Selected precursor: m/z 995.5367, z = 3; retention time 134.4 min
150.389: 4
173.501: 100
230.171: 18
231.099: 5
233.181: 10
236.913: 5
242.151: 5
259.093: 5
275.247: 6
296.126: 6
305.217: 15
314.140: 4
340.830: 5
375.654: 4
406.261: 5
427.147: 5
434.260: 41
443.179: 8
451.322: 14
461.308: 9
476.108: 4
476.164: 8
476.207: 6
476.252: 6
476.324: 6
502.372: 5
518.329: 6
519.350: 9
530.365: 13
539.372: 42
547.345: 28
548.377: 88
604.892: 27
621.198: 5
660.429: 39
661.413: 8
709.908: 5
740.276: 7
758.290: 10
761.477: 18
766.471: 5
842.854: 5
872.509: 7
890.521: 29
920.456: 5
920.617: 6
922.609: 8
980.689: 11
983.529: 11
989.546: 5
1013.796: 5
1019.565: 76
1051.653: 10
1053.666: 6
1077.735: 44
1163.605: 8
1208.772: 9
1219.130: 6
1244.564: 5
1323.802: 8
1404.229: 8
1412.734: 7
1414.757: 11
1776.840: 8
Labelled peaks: 231.099: int TE | 259.093: int EE | 305.217: cleaved tag | 406.261: a1 | 434.260: b1 | 443.179: int EEPS | 451.322: y1 | 519.350: a2 | 530.365: y2-H2O | 539.372: y4^2 | 547.345: b2 | 548.377: y2 | 604.892: y5^2 | 660.429: b3 | 761.477: b4 | 872.509: b5-H2O | 890.521: b5 | 980.689: y3 | 983.529: y12^2 | 989.546: prec-H2O^3 | 1019.565: b6 | 1077.735: y4 | 1208.772: y5 | 1219.130: b16^2 | 1323.802: y6 | 1776.840: b13
ID: (+304.21)-EIITEEPSEEEADMPK(+304.21)PK(+304.21), probability 0.99
Chemical formula: C112[13C]21H217N23[15N]6O44S
Theoretical neutral mass: 2983.5882 Da
Mass error: +0.0 ppm
Bonds covered: 12 of 17
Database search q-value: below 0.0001
Protein match: Nucleolar RNA helicase 2 (Ddx21, Q9JIK5)
Protein positions: 111-128
Protein's organism: Mus musculus
Observed mass: 2983.588 Da

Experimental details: The origin of the sample is Mus musculus. Digestion: trypsin. Mass spectrometer Orbitrap Fusion, fragmentation HCD.